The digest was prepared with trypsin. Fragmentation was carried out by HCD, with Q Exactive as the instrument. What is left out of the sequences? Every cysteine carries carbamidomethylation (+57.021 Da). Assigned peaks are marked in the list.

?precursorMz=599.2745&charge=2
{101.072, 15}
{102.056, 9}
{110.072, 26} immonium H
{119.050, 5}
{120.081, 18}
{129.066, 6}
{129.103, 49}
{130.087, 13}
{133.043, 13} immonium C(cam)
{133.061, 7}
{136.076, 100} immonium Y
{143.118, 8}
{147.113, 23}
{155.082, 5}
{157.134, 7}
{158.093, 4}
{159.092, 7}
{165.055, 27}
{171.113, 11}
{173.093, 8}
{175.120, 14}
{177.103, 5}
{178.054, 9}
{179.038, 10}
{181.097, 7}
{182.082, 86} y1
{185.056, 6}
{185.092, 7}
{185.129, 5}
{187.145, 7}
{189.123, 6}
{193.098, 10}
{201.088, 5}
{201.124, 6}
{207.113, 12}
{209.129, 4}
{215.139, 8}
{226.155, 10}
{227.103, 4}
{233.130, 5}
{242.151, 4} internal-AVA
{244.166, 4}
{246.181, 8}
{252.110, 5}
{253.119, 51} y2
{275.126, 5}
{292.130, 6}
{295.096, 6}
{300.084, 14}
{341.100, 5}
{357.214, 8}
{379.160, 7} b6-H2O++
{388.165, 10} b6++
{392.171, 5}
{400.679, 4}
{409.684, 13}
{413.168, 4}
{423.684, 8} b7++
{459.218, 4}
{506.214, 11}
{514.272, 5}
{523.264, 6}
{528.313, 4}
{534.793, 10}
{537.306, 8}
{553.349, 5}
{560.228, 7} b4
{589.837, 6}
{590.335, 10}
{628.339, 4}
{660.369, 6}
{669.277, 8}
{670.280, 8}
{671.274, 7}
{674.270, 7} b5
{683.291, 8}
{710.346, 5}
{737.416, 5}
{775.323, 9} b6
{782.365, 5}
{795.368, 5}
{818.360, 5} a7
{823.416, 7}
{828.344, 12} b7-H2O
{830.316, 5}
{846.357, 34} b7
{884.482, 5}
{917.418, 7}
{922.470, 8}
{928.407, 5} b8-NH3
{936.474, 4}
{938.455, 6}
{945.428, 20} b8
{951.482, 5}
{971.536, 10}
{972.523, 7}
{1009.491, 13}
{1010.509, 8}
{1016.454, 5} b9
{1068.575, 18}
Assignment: YCVHNTAVAY
Est. probability: 99%
Elemental formula: C53H76N14O16S
Calculated monoisotopic mass: 1196.5284 Da
Share of listed intensity explained: 37%
Bonds covered: 6 of 9
Measured neutral mass: 1196.534 Da
Specificity: one end was not made by the enzyme